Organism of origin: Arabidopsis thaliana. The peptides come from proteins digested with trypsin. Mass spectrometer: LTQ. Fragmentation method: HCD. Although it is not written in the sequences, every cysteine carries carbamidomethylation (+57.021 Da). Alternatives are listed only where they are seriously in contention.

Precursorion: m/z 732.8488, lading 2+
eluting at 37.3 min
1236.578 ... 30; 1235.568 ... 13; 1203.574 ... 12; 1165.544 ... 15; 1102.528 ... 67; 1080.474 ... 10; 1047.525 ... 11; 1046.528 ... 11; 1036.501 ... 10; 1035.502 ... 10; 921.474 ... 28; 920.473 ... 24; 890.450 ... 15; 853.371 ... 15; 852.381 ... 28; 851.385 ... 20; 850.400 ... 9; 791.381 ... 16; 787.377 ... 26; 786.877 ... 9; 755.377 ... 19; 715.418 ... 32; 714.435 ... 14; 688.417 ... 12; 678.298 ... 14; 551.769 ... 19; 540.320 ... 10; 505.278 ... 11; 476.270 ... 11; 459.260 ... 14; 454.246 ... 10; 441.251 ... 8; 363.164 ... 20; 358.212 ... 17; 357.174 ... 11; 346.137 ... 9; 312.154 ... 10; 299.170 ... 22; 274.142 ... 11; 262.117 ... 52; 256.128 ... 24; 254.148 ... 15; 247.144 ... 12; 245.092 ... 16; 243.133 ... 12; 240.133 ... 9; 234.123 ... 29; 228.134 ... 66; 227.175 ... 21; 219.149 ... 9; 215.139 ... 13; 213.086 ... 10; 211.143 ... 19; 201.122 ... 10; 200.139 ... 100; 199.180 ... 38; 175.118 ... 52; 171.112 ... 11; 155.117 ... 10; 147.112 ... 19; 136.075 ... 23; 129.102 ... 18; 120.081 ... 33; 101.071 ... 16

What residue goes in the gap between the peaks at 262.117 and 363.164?
The difference is 101.047, which corresponds to threonine (T), residue mass 101.048.

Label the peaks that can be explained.
175.118 y1 +R
678.298 y6
791.381 y7 +L
890.450 y8 +V
1102.528 y10 +PD
551.769 y10^2+
1203.574 y11 +T
262.117 b2 +NF
363.164 b3 +T
245.092 b2-17
346.137 b3-17
234.123 a2
312.154 internal-PDV
120.081 imm(F)

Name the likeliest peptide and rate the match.
NFTPDVLNNMSGR - 0.99

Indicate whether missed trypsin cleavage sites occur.
None.

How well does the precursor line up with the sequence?
Against the calculated m/z of 732.8486, the error is +0.2 ppm.